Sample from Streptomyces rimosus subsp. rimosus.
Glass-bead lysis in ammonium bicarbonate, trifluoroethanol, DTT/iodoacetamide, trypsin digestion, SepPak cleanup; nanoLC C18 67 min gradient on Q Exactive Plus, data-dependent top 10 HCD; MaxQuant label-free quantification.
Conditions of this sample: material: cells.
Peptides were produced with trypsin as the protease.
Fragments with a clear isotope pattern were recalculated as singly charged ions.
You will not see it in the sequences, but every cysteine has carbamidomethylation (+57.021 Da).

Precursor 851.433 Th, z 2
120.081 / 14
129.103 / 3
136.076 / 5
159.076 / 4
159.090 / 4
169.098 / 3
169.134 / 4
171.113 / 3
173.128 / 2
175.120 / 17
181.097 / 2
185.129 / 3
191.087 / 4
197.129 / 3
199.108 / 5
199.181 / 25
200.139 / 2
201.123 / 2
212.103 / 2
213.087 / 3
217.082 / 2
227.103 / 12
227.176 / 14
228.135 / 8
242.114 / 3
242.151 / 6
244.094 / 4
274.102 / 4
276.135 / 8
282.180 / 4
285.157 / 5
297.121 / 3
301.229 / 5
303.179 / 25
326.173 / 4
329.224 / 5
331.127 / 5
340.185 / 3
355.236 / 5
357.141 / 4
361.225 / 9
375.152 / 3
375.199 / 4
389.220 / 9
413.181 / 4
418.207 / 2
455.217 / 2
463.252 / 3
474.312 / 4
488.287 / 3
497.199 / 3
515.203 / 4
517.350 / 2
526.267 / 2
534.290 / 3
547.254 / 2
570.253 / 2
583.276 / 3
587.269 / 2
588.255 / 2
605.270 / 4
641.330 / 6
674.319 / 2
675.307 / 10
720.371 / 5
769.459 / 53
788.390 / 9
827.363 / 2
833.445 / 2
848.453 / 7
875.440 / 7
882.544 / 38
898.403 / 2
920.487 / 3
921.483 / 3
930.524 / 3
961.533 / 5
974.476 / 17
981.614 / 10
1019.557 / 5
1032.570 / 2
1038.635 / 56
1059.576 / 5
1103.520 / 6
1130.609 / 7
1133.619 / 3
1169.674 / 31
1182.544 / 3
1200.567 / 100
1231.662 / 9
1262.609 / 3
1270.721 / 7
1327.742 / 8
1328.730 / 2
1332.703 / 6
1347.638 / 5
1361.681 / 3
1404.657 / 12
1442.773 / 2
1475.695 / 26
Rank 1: IIAGFPEWLQEDQR
Assignment confidence: confident
Modified residues: none; Molecular formula: C78H116N20O23; Monoisotopic mass: 1700.8522 Da; Intensity explained: 41%; Protein match: Isocitrate dehydrogenase [NADP] (icd2, A0ABY3ZAJ5); Position in protein: 48-61; Organism: Streptomyces rimosus
Annotation:
175.120  y1
303.179  y2
418.207  y3
547.254  y4
675.307  y5
788.390  y6
974.476  y7
1103.520  y8
1200.567  y9
1347.638  y10
674.319  y10²⁺
1404.657  y11
1475.695  y12
227.176  b2
355.236  b4
199.181  a2
242.151  internal-IAG
276.135  internal-AGF
389.220  internal-IAGF
413.181  internal-PEW
526.267  internal-PEWL
120.081  F immonium
159.090  W immonium